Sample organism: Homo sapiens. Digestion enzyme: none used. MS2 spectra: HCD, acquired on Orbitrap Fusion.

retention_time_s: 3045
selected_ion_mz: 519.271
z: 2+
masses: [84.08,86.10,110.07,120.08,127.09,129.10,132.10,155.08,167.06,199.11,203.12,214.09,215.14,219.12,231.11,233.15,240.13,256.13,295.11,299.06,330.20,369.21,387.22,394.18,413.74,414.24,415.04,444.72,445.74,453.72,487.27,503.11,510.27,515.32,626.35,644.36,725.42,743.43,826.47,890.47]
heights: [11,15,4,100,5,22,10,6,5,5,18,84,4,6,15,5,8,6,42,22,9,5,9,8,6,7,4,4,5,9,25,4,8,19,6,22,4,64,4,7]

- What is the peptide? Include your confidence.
  FM[Oxidation]VEKGPTL - confident, 99%

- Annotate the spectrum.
  84.08 = imm K-NH3, 86.10 = imm L/I, 120.08 = imm F, 127.09 = GP-CO internal, 132.10 = y1, 155.08 = GP internal, 199.11 = PT internal, 215.14 = y2-H2O, 231.11 = b2-CH4SO, 233.15 = y2, 256.13 = GPT internal, 295.11 = b2, 330.20 = y3, 369.21 = y4-H2O, 387.22 = y4, 394.18 = b3, 413.74 = y8-CH4SO++, 414.24 = VEKG internal, 444.72 = b8-H2O++, 445.74 = y8++, 453.72 = b8++, 487.27 = precursor-CH4SO++, 510.27 = precursor-H2O++, 515.32 = y5, 626.35 = y6-H2O, 644.36 = y6, 725.42 = y7-H2O, 743.43 = y7, 826.47 = y8-CH4SO, 890.47 = y8

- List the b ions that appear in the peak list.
  b2, b3 and b8.

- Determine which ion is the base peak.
  That's imm F at m/z 120.08, in other words the immonium ion of phenylalanine.

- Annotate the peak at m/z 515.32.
  m/z 515.32, ion y5, the last 5 residues (KGPTL), charge 1+.